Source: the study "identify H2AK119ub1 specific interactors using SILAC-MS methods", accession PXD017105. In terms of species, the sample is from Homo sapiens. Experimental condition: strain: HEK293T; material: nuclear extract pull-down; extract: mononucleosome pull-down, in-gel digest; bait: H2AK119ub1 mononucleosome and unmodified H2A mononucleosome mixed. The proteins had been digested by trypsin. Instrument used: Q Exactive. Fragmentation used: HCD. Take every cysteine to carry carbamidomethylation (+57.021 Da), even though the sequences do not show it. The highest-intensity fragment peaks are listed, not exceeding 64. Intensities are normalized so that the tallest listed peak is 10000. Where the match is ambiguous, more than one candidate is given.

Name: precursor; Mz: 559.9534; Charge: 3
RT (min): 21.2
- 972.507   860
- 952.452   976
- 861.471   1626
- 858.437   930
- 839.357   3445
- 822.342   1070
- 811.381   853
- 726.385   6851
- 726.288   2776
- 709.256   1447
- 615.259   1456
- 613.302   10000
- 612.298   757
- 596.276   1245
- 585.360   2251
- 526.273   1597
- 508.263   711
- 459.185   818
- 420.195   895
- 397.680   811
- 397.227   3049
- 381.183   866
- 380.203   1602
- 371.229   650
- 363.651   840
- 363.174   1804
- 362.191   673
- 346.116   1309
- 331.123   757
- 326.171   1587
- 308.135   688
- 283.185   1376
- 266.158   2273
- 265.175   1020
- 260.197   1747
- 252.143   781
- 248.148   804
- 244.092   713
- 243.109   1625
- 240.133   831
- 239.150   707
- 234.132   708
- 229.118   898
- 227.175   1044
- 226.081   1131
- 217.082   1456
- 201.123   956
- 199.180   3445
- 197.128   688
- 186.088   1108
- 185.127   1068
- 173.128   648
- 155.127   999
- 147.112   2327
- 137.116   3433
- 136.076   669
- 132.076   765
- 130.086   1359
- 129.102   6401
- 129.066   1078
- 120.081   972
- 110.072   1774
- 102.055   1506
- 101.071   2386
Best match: DK(+8)ECGQLLISENQK(+8) (very high, 99%)
Chemical formula: C56[13C]12H116N16[15N]4O26S; Mass error: +0.6 ppm; Matched intensity: 63%; Protein match: PHD finger protein 6 (PHF6, Q8IWS0); Location: 25-38; Taxon: Homo sapiens; Observed mass: 1676.838 Da
Matched peaks: 101.071 Imm-Q; 102.055 Imm-E; 137.116 y1-H2O; 155.127 y1; 173.128 IS-CO internal; 186.088 GQ internal; 199.180 LL-CO internal; 201.123 IS internal; 217.082 SE internal; 226.081 EN-H2O internal; 227.175 LL internal; 234.132 b2-H2O; 243.109 NQ internal; 244.092 EN internal; 252.143 b2; 265.175 y2-H2O; 266.158 y2-NH3; 283.185 y2; 331.123 SEN internal; 346.116 CGQ internal; 363.174 b3-H2O; 363.651 b6^2; 380.203 y3-NH3; 381.183 b3; 397.227 y3; 420.195 b7^2; 459.185 SENQ internal; 508.263 y4-H2O; 526.273 y4; 596.276 y5-NH3; 613.302 y5; 709.256 b6-NH3; 726.288 b6; 726.385 y6; 822.342 b7-NH3; 952.452 b8